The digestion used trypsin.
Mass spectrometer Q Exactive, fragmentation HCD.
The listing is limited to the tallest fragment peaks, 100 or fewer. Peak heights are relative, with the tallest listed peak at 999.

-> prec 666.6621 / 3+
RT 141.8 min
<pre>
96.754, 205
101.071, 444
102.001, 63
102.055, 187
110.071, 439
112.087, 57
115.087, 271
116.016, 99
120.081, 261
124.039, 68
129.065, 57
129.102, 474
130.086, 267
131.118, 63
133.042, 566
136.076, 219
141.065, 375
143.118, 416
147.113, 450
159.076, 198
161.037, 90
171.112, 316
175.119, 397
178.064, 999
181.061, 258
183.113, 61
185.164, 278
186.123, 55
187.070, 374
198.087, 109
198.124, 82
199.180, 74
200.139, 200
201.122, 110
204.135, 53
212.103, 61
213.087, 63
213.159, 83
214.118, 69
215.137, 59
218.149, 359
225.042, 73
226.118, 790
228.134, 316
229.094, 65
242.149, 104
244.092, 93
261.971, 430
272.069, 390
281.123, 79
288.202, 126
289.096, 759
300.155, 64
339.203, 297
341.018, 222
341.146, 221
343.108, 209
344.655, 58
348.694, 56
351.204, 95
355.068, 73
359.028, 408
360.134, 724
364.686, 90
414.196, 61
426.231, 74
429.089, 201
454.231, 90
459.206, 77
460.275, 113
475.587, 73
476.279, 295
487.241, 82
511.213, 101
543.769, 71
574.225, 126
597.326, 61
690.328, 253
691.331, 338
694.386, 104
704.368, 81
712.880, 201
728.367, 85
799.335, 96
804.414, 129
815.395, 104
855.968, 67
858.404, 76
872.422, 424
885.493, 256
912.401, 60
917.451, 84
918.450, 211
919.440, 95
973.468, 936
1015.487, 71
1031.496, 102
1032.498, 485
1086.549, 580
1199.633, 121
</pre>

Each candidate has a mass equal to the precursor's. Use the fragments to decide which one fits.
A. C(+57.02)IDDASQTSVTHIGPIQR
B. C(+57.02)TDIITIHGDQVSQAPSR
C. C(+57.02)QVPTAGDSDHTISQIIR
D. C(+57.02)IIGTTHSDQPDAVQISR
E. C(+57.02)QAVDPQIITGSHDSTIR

E. b and y ion matches: 1 for A, 1 for B, 4 for C, 2 for D and 17 for E.

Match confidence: near certain
Fragment ions: immonium Q = 101.071 | immonium H = 110.071 | immonium R-NH3 = 112.087 | a1 = 133.042 | y1 = 175.119 | y3-H2O++ = 186.123 | b2-NH3 = 272.069 | y2 = 288.202 | b2 = 289.096 | internal PQI = 339.203 | internal DPQ = 341.146 | b3-NH3 = 343.108 | b3 = 360.134 | y6++ = 364.686 | internal DPQI = 454.231 | b4 = 459.206 | y4 = 476.279 | y9++ = 487.241 | b5 = 574.225 | y13-NH3++ = 704.368 | y13++ = 712.880 | y6 = 728.367 | b7 = 799.335 | y7 = 815.395 | y8 = 872.422 | y9 = 973.468 | y10 = 1086.549 | y11 = 1199.633
Probable co-eluting peptide: ADINNIDDEIAK, 2+, precursor 665.83. Ions: y1 = 147.113 | b2 = 187.070 | y2 = 218.149 | b3 = 300.155 | b4 = 414.196 | y4 = 460.275 | y6 = 690.328 | y8 = 917.451 | y9 = 1031.496